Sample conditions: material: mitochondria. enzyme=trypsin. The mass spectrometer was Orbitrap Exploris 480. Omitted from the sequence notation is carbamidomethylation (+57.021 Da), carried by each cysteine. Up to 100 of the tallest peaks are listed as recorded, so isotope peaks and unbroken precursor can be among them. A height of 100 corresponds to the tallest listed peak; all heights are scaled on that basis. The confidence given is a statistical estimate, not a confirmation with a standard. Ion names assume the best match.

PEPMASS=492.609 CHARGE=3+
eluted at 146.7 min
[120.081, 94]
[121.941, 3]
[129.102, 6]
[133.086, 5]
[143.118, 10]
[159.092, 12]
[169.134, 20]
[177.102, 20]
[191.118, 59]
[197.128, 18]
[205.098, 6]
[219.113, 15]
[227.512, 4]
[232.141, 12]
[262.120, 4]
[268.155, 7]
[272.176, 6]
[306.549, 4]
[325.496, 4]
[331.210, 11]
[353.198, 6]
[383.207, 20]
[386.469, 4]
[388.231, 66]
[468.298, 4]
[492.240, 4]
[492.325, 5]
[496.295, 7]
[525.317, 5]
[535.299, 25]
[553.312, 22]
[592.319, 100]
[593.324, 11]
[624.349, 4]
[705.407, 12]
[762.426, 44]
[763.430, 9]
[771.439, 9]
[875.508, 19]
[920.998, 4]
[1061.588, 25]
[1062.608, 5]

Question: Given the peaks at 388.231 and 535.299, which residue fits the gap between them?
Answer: gap=147.068; residue=phenylalanine (F); residue mass=147.068

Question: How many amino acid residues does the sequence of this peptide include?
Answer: It contains 14 residues.

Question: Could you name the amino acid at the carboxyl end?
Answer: Arginine (R)

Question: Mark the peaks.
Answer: 232.141 -> y2; 331.210 -> y3; 388.231 -> y4; 535.299 -> y5; 268.155 -> y5++; 592.319 -> y6; 705.407 -> y7; 762.426 -> y8; 875.508 -> y9; 1061.588 -> y10; 219.113 -> b2; 191.118 -> a2; 169.134 -> int PV-CO; 177.102 -> int GF-CO; 197.128 -> int PV; 205.098 -> int GF; 262.120 -> int GFG; 383.207 -> int PVW; 496.295 -> int PVWL; 553.312 -> int PVWLG; 120.081 -> imm F; 159.092 -> imm W; 593.324 -> y6 isotope; 763.430 -> y8 isotope

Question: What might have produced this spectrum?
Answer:
1) AFPVWLGIGFGVGR: confident, 99%